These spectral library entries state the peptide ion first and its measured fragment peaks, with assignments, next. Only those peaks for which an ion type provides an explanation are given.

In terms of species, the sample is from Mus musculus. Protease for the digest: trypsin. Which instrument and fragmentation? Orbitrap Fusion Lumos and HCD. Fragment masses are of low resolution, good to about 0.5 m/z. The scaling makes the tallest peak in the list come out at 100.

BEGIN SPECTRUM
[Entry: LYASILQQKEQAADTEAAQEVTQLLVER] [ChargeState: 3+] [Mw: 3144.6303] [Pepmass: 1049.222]
136.18 = 37 Imm-Y | 175.17 = 58 y1 | 249.18 = 43 a2 | 277.21 = 57 b2 | 304.27 = 76 y2 | 348.32 = 26 b3 | 403.30 = 88 y3 | 404.39 = 21 y3 isotope |
417.28 = 47 b4-H2O | 435.27 = 22 b4 | 516.37 = 47 y4 | 530.37 = 37 b5-H2O | 548.34 = 19 b5 | 629.48 = 49 y5 | 630.38 = 22 y5 isotope | 643.46 = 24 b6-H2O or y11(2+) |
757.51 = 39 y6 | 780.56 = 20 b14(2+) | 858.57 = 89 y7 | 859.57 = 60 y7 isotope | 886.75 = 21 b16-H2O(2+) or y16(2+) | 922.20 = 25 b17-H2O(2+) | 957.63 = 75 y8 | 958.59 = 58 y8 isotope |
1086.67 = 100 y9 | 1087.64 = 58 y9 isotope | 1095.53 = 22 b20(2+) | 1174.78 = 29 b10 | 1195.44 = 19 b22(2+) | 1197.68 = 27 y10-NH3 | 1198.74 = 21 y10-NH3 isotope | 1214.76 = 77 y10 |
1215.68 = 62 y10 isotope | 1285.74 = 74 y11 | 1286.69 = 45 y11 isotope | 1299.80 = 24 y23(2+) | 1356.76 = 43 y12 | 1373.89 = 20 b12
END SPECTRUM
Match probability: 99%